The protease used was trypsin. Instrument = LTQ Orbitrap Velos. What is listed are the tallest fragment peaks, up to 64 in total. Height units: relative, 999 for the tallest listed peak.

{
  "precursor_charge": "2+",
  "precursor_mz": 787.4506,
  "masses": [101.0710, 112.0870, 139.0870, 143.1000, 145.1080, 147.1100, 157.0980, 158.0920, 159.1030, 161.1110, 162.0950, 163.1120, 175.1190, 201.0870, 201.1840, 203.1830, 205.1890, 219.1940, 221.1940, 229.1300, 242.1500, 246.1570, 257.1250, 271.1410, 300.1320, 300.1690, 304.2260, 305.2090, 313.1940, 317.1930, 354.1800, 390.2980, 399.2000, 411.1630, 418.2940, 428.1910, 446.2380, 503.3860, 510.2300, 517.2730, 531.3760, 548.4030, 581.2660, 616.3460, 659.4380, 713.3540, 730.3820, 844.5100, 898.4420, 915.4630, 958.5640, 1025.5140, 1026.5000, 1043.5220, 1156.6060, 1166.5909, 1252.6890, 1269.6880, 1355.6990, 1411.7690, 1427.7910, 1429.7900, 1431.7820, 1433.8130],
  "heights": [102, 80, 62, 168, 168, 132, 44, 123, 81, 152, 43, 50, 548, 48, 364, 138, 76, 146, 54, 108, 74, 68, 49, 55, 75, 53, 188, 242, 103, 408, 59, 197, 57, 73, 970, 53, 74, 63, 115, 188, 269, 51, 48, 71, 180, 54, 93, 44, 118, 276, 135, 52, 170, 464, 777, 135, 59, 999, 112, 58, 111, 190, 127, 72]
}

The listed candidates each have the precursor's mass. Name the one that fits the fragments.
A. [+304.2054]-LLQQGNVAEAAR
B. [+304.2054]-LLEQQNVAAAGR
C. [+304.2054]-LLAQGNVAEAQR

Answer: A
The counts of b and y ions that match are 15 for A, 5 for B and 5 for C.

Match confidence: secure, 99%
Fragment annotation:
101.0710 → Imm-Q
112.0870 → Imm-R-NH3
158.0920 → y1-NH3+
175.1190 → y1+
201.0870 → internal-AE
229.1300 → y2-NH3+
242.1500 → internal-LQ
246.1570 → y2+
257.1250 → internal-QQ
271.1410 → internal-GNV
300.1320 → internal-QGN
300.1690 → y3-NH3+
317.1930 → y3+
390.2980 → a1+
399.2000 → internal-QGNV
418.2940 → b1+
428.1910 → internal-QQGN
446.2380 → y4+
503.3860 → a2+
517.2730 → y5+
531.3760 → b2+
616.3460 → y6+
659.4380 → b3+
713.3540 → y7-NH3+
730.3820 → y7+
844.5100 → b5+
898.4420 → y9-NH3+
915.4630 → y9+
958.5640 → b6+
1025.5140 → y10-H2O+
1026.5000 → y10-NH3+
1043.5220 → y10+
1156.6060 → y11+